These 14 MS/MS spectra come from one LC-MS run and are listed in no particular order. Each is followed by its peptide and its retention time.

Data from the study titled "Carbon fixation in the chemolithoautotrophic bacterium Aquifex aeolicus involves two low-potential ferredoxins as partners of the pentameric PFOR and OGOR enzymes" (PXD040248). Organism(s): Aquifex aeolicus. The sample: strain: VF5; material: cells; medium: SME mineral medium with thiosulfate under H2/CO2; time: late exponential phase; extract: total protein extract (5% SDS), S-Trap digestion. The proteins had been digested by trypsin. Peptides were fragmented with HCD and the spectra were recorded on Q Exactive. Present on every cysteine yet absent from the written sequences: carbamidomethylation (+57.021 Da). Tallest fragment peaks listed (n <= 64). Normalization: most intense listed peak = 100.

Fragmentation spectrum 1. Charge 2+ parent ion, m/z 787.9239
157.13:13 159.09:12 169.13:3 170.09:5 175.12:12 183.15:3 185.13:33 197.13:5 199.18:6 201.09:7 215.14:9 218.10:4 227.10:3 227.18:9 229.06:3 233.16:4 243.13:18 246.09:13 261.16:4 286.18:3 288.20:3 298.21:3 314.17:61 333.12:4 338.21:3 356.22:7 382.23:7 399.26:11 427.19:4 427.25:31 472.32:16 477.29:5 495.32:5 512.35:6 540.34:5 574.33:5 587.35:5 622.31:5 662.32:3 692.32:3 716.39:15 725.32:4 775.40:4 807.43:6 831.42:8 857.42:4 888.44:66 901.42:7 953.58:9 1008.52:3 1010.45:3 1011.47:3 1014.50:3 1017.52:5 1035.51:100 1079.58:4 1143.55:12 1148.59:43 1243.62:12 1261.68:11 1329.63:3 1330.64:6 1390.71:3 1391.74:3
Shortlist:
- LAELLFGDEDALIR: 99%
Identified fragments: 175.12 [y1], 288.20 [y2], 472.32 [y4], 587.35 [y5], 716.39 [y6], 831.42 [y7], 888.44 [y8], 1035.51 [y9], 1148.59 [y10], 1261.68 [y11], 1390.71 [y12], 185.13 [b2], 314.17 [b3], 427.25 [b4], 540.34 [b5], 157.13 [a2], 286.18 [a3], 399.26 [a4], 512.35 [a5], 199.18 [internal LL-CO], 201.09 [internal AE], 215.14 [internal EL-CO], 227.18 [internal LL], 233.16 [internal LF-CO], 243.13 [internal EL], 261.16 [internal LF], 298.21 [internal ALI], 356.22 [internal ELL]
RT (min): 137.3

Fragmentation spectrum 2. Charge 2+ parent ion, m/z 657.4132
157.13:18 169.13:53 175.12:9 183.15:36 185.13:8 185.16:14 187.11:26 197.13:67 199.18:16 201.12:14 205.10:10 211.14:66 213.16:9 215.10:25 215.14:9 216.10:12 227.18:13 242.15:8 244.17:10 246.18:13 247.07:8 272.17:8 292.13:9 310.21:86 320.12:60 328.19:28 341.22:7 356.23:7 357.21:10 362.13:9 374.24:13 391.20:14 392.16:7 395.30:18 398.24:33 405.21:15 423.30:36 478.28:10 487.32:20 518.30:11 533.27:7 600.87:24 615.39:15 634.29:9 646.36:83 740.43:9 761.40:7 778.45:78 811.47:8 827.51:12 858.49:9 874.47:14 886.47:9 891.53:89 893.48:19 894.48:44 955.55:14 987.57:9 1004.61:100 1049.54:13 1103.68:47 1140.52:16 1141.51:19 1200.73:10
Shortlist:
- LPVILYQIQVK: 99%
Identified fragments: 246.18 [y2], 374.24 [y3], 487.32 [y4], 615.39 [y5], 778.45 [y6], 891.53 [y7], 1004.61 [y8], 1103.68 [y9], 1200.73 [y10], 600.87 [y10++], 211.14 [b2], 310.21 [b3], 423.30 [b4], 827.51 [b7], 356.23 [y3-H2O], 357.21 [y3-NH3], 183.15 [a2], 395.30 [a4], 169.13 [internal PV-CO], 185.16 [internal VI-CO], 197.13 [internal PV], 199.18 [internal IL-CO], 213.16 [internal VI], 227.18 [internal IL], 242.15 [internal QI], 292.13 [internal YQ], 341.22 [internal IQV], 405.21 [internal LYQ], 533.27 [internal YQIQ]
RT (min): 130.1

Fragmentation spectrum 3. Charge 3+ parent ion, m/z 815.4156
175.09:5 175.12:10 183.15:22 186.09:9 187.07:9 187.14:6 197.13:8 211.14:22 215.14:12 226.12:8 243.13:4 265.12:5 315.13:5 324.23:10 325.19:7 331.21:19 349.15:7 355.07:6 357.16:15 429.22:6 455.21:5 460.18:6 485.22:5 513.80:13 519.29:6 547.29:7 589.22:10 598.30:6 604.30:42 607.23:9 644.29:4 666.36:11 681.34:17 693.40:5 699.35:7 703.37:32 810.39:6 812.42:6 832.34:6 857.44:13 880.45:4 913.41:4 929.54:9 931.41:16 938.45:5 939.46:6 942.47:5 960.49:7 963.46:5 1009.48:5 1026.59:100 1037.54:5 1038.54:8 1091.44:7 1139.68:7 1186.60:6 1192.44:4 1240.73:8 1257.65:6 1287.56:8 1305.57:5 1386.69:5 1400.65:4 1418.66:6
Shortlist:
- EYGQEPQVCITLPLLVGTDGVR: 90%
Identified fragments: 175.12 [y1], 331.21 [y3], 547.29 [y5], 604.30 [y6], 703.37 [y7], 929.54 [y9], 1026.59 [y10], 513.80 [y10++], 1139.68 [y11], 1240.73 [y12], 607.23 [b5], 832.34 [b7], 931.41 [b8], 1091.44 [b9], 1305.57 [b11], 1418.66 [b12], 460.18 [b4-H2O], 589.22 [b5-H2O], 913.41 [b8-H2O], 1287.56 [b11-H2O], 1400.65 [b12-H2O], 265.12 [a2], 183.15 [internal LP-CO], 186.09 [internal GQ], 187.14 [internal IT-CO], 197.13 [internal IT-H2O], 211.14 [internal LP], 215.14 [internal IT], 226.12 [internal PQ], 315.13 [internal GQE], 324.23 [internal LPL], 325.19 [internal PQV], 349.15 [internal YGQ], 485.22 [internal PQVC], 598.30 [internal PQVCI], 699.35 [internal PQVCIT]
RT (min): 140.9

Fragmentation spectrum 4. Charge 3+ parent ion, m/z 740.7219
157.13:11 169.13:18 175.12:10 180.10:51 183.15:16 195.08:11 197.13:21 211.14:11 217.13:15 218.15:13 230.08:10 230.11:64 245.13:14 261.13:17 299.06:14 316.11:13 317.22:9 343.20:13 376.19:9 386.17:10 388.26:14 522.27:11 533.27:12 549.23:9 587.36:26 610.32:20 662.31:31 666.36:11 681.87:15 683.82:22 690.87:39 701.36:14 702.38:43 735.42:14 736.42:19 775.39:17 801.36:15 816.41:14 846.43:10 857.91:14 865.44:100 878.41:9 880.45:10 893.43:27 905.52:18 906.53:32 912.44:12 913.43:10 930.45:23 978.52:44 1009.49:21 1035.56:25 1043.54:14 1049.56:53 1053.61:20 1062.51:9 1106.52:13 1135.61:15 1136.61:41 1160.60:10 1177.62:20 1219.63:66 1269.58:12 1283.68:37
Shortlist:
- TQIGSTIN[Deamidated]NLQAIYDAQAVAK: 85%
- TQIGSTINN[Deamidated]LQAIYDAQAVAK: 5%
Positional isomers that this scan does not fully resolve.
Identified fragments, assuming the first: 218.15 [y2], 317.22 [y3], 388.26 [y4], 587.36 [y6], 702.38 [y7], 865.44 [y8], 978.52 [y9], 1049.56 [y10], 1177.62 [y11], 230.11 [b2], 343.20 [b3], 816.41 [b8], 930.45 [b9], 1043.54 [b10], 1160.60 [y11-NH3], 912.44 [b9-H2O], 913.43 [b9-NH3], 386.17 [internal DAQA]
RT (min): 133.8

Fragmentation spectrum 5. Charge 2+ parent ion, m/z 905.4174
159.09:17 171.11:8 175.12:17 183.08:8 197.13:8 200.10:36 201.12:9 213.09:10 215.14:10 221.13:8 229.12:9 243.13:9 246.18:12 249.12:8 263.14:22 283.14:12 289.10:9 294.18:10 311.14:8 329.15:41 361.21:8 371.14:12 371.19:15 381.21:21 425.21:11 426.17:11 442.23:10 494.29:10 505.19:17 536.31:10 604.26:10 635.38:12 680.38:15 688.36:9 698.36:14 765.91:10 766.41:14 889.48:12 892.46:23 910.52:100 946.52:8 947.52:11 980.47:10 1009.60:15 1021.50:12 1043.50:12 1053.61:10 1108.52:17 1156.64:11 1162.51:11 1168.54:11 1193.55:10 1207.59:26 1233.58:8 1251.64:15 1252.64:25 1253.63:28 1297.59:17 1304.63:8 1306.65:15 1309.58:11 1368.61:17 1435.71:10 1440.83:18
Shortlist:
- AQELAEM[Oxidation]EPDWISFK: 99%
Identified fragments: 294.18 [y2], 381.21 [y3], 494.29 [y4], 680.38 [y5], 892.46 [y7], 1021.50 [y8], 1168.54 [y9], 1297.59 [y10], 1368.61 [y11], 200.10 [b2], 329.15 [b3], 442.23 [b4], 1233.58 [y10-CH4SO], 183.08 [b2-NH3], 311.14 [b3-H2O], 425.21 [b4-NH3], 371.19 [internal QEL], 159.09 [Imm-W]
RT (min): 131.9

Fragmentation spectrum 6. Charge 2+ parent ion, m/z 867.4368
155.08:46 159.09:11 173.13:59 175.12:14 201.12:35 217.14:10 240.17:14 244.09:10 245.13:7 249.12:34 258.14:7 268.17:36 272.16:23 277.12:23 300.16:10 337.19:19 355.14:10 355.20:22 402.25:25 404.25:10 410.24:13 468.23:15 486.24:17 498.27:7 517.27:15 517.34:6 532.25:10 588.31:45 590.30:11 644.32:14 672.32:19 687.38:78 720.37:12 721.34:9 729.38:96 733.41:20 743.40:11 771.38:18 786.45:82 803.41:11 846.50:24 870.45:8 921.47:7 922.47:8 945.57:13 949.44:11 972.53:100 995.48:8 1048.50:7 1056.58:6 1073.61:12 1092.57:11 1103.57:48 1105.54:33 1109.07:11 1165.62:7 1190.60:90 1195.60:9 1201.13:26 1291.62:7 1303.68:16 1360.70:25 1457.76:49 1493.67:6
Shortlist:
- FEPGLSMWVVADNIR: 99%
Identified fragments: 175.12 [y1], 402.25 [y3], 517.27 [y4], 588.31 [y5], 687.38 [y6], 786.45 [y7], 972.53 [y8], 1103.57 [y9], 1190.60 [y10], 1303.68 [y11], 1360.70 [y12], 1457.76 [y13], 729.38 [y13++], 277.12 [b2], 720.37 [y13-H2O++], 249.12 [a2], 155.08 [internal PG], 173.13 [internal LS-CO], 201.12 [internal LS], 258.14 [internal GLS], 268.17 [internal PGL], 355.20 [internal PGLS], 486.24 [internal PGLSM], 672.32 [internal PGLSMW], 159.09 [Imm-W]
RT (min): 138.2

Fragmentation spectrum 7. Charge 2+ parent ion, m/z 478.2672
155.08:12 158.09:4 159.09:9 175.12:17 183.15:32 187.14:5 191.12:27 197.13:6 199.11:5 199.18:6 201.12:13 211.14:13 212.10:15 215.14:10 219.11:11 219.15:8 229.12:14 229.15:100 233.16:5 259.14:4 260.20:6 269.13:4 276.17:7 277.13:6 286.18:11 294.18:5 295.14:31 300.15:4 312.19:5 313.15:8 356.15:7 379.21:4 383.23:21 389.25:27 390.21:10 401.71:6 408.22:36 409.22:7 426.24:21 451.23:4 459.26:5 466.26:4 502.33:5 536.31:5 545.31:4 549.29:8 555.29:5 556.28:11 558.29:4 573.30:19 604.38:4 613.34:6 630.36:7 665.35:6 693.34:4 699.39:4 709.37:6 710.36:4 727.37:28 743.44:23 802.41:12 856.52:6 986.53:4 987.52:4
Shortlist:
- NPTIFPGPL: 99%
Identified fragments: 229.15 [y2], 286.18 [y3], 383.23 [y4], 212.10 [b2], 313.15 [b3], 426.24 [b4], 573.30 [b5], 727.37 [b7], 211.14 [y2-H2O], 295.14 [b3-H2O], 408.22 [b4-H2O], 555.29 [b5-H2O], 556.28 [b5-NH3], 709.37 [b7-H2O], 545.31 [a5], 155.08 [internal PG], 187.14 [internal TI-CO], 197.13 [internal TI-H2O], 199.11 [internal PT], 215.14 [internal TI], 294.18 [internal PTI-H2O], 312.19 [internal PTI], 459.26 [internal PTIF]
RT (min): 133.1

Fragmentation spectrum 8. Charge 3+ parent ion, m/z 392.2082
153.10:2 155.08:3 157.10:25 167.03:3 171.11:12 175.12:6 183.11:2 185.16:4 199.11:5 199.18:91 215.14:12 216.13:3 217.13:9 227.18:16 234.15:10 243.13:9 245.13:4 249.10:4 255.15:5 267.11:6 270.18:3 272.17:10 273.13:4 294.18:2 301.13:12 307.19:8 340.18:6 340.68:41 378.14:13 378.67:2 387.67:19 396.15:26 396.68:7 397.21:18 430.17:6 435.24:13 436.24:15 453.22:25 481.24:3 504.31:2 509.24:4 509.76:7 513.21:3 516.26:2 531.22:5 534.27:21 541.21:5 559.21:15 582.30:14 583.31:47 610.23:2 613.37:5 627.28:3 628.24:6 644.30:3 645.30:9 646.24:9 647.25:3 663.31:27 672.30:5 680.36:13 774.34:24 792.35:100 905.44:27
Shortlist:
- GVLIEEHYSK: 99%
Identified fragments: 234.15 [y2], 397.21 [y3], 199.11 [y3++], 534.27 [y4], 663.31 [y5], 792.35 [y6], 396.68 [y6++], 905.44 [y7], 453.22 [y7++], 509.76 [y8++], 157.10 [b2], 270.18 [b3], 216.13 [y2-H2O], 516.26 [y4-H2O], 645.30 [y5-H2O], 774.34 [y6-H2O], 387.67 [y6-H2O++], 199.18 [internal LI-CO], 215.14 [internal IE-CO], 227.18 [internal LI], 243.13 [internal IE], 249.10 [internal EH-H2O], 267.11 [internal EH], 273.13 [internal HY-CO], 301.13 [internal HY], 378.14 [internal EEH-H2O], 396.15 [internal EEH], 430.17 [internal EHY], 509.24 [internal IEEH], 559.21 [internal EEHY]
RT (min): 52.8

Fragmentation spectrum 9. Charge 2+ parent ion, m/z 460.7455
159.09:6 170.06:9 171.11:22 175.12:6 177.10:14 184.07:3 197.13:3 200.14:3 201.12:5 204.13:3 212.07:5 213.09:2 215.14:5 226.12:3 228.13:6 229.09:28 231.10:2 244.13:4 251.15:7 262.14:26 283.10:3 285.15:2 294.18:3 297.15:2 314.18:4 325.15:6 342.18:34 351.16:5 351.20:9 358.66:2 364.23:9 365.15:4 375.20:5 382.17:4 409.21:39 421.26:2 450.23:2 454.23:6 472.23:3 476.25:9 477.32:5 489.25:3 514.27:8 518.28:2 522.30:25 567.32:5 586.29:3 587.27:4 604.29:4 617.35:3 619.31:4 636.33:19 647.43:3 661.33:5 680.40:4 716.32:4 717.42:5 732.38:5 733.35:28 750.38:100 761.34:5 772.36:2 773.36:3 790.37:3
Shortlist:
- GINNLFDK: 99%
Identified fragments: 262.14 [y2], 409.21 [y3], 522.30 [y4], 636.33 [y5], 750.38 [y6], 171.11 [b2], 285.15 [b3], 244.13 [y2-H2O], 619.31 [y5-NH3], 733.35 [y6-NH3], 382.17 [b4-NH3], 200.14 [internal IN-CO], 228.13 [internal IN], 229.09 [internal NN], 342.18 [internal INN], 375.20 [internal NLF], 489.25 [internal NNLF]
RT (min): 81.8

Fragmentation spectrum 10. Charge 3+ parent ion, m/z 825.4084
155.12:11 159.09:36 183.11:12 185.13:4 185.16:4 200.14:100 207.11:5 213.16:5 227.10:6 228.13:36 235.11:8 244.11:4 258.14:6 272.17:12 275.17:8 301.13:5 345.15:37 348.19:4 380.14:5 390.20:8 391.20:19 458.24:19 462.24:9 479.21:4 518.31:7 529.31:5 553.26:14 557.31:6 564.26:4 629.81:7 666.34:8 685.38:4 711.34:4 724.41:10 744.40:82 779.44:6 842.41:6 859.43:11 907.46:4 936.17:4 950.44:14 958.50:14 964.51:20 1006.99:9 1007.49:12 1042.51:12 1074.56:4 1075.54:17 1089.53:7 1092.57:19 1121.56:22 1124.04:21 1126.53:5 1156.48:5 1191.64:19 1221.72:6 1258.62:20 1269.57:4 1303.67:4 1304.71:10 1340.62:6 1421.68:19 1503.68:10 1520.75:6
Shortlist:
- NIYAISEYVYHYVDPEFVPR: 99%
Identified fragments: 272.17 [y2], 518.31 [y4], 744.40 [y6], 859.43 [y7], 958.50 [y8], 1121.56 [y9], 1258.62 [y10], 629.81 [y10++], 1421.68 [y11], 711.34 [y11++], 1520.75 [y12], 842.41 [y13++], 950.44 [y15++], 1006.99 [y16++], 1042.51 [y17++], 1124.04 [y18++], 228.13 [b2], 391.20 [b3], 462.24 [b4], 557.31 [b5-H2O], 200.14 [a2], 185.13 [internal AI], 207.11 [internal YA-CO], 227.10 [internal PE], 235.11 [internal YA], 301.13 [internal YH], 348.19 [internal IYA], 380.14 [internal SEY], 479.21 [internal SEYV], 1007.49 [y16++ isotope]
RT (min): 141.6

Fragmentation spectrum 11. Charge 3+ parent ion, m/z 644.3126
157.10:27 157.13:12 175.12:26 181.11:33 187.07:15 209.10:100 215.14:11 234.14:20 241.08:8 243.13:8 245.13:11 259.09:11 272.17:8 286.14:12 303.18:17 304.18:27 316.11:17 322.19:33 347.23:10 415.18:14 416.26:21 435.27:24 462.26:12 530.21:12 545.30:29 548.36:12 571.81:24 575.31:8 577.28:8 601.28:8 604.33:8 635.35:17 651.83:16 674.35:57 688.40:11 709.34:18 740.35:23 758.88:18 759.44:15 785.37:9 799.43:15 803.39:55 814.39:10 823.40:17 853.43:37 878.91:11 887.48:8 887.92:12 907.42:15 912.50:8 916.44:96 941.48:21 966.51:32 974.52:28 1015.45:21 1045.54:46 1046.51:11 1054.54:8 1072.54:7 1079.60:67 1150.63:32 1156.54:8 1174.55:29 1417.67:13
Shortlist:
- VGEEVDKEELEEEIQR: 99%
Identified fragments: 175.12 [y1], 303.18 [y2], 416.26 [y3], 545.30 [y4], 674.35 [y5], 803.39 [y6], 1174.55 [y9], 651.83 [y10++], 1417.67 [y11], 709.34 [y11++], 758.88 [y12++], 823.40 [y13++], 887.92 [y14++], 916.44 [y15++], 157.10 [b2], 286.14 [b3], 415.18 [b4], 1015.45 [b9], 878.91 [b15++], 785.37 [y6-H2O], 1156.54 [y9-H2O], 814.39 [y13-H2O++], 907.42 [y15-H2O++], 740.35 [b7-NH3], 187.07 [internal GE], 215.14 [internal EL-CO], 241.08 [internal EE-H2O], 243.13 [internal EL], 259.09 [internal EE], 316.11 [internal GEE]
RT (min): 92.8

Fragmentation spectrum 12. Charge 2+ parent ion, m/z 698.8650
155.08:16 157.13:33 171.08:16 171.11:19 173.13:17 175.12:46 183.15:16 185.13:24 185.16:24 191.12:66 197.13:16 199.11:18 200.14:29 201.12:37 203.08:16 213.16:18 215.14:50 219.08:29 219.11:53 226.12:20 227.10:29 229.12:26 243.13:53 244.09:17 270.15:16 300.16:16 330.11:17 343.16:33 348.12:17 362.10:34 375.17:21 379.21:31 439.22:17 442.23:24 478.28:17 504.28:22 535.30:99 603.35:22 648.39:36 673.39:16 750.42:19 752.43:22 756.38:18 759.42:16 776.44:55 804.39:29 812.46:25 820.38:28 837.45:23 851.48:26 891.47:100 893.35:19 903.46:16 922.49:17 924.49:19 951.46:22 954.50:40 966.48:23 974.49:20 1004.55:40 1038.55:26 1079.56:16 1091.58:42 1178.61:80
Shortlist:
- FASSLDQIGVFGR: 99%
Identified fragments: 175.12 [y1], 379.21 [y3], 478.28 [y4], 535.30 [y5], 776.44 [y7], 891.47 [y8], 1004.55 [y9], 1091.58 [y10], 1178.61 [y11], 219.11 [b2], 759.42 [y7-NH3], 375.17 [b4-H2O], 191.12 [a2]
RT (min): 127.4

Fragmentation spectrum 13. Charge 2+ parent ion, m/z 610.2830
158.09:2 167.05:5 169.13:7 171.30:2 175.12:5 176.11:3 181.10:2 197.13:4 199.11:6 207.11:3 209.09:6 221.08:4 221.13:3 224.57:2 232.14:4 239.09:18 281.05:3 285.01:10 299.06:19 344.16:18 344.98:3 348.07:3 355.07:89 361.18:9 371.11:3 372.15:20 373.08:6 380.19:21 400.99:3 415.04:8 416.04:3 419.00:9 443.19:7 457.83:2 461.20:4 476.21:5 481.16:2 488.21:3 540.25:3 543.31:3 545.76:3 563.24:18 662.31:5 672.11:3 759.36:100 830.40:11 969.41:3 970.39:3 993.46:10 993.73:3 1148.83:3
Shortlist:
- EPYAPVSDEGR: 99%
Identified fragments: 175.12 [y1], 232.14 [y2], 361.18 [y3], 476.21 [y4], 563.24 [y5], 662.31 [y6], 759.36 [y7], 380.19 [y7++], 830.40 [y8], 993.46 [y9], 545.76 [y10++], 461.20 [b4], 158.09 [y1-NH3], 209.09 [b2-H2O], 372.15 [b3-H2O], 443.19 [b4-H2O], 540.25 [b5-H2O], 199.11 [a2], 169.13 [internal PV-CO], 197.13 [internal PV]
RT (min): 52.0

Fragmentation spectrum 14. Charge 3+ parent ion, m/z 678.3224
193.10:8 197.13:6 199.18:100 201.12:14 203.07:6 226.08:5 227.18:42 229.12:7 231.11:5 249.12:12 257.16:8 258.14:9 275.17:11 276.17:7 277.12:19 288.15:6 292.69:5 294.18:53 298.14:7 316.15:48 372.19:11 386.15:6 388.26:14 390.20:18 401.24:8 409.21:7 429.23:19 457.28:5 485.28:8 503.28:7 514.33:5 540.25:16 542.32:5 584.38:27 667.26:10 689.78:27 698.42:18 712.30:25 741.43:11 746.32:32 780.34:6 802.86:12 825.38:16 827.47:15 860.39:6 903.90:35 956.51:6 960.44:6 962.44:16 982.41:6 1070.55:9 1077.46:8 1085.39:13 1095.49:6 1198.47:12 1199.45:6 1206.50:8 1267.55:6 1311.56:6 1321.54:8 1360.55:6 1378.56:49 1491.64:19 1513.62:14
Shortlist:
- ILSDILGDEDHLGDMDFK: 99%
Identified fragments: 294.18 [y2], 409.21 [y3], 540.25 [y4], 712.30 [y6], 825.38 [y7], 962.44 [y8], 1077.46 [y9], 1206.50 [y10], 1321.54 [y11], 1378.56 [y12], 689.78 [y12++], 1491.64 [y13], 746.32 [y13++], 802.86 [y14++], 860.39 [y15++], 903.90 [y16++], 960.44 [y17++], 227.18 [b2], 429.23 [b4], 542.32 [b5], 276.17 [y2-H2O], 1360.55 [y12-H2O], 199.18 [a2], 401.24 [a4], 514.33 [a5], 201.12 [internal LS], 203.07 [internal SD], 229.12 [internal DI], 298.14 [internal LSD-H2O], 316.15 [internal LSD]
RT (min): 133.3